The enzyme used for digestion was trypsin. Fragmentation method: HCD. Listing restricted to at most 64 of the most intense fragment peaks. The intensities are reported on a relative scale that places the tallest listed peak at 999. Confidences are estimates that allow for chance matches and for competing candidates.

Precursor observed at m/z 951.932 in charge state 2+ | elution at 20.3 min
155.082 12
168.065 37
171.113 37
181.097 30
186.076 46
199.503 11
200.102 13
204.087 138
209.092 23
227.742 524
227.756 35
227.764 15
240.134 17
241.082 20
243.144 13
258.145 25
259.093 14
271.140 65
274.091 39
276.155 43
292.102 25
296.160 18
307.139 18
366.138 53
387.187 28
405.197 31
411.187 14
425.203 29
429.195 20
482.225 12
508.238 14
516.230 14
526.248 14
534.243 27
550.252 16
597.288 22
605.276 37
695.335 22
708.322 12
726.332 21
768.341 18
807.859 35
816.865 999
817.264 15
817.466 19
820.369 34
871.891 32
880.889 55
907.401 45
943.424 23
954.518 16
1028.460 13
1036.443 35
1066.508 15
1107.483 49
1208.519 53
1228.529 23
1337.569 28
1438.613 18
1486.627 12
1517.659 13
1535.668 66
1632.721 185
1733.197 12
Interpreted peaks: 276.155 is y2 +EK | 405.197 is y3 +E | 534.243 is y4 +E | 605.276 is y5 +A | 820.369 is y7 +SQ | 907.401 is y8 +S | 1036.443 is y9 +E | 1107.483 is y10 +A | 1208.519 is y11 +T | 1337.569 is y12 +E | 1438.613 is y13 +T | 1535.668 is y14 +P | 768.341 is y14(2+) | 1632.721 is y15 +P | 816.865 is y15(2+) | 880.889 is y16(2+) +Q | 271.140 is b3 +AAQ | 695.335 is b7 | 258.145 is y2-H2O | 387.187 is y3-H2O | 516.230 is y4-H2O | 1517.659 is y14-H2O | 807.859 is y15-H2O(2+) | 871.891 is y16-H2O(2+) | 243.144 is a3 | 943.424 is precursor-NH3(2+) | 200.102 is int. AQ | 241.082 is int. EE-H2O | 259.093 is int. EE | 296.160 is int. PPT | 425.203 is int. PPTE | 429.195 is int. PTET | 526.248 is int. PPTET | 597.288 is int. PPTETA
Candidates:
#1 AAQPPTETAESSQAEEEK - secure
Modifications: none
Theoretical neutral mass: 1901.8490 Da
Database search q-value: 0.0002
Precursor neutral mass: 1901.849 Da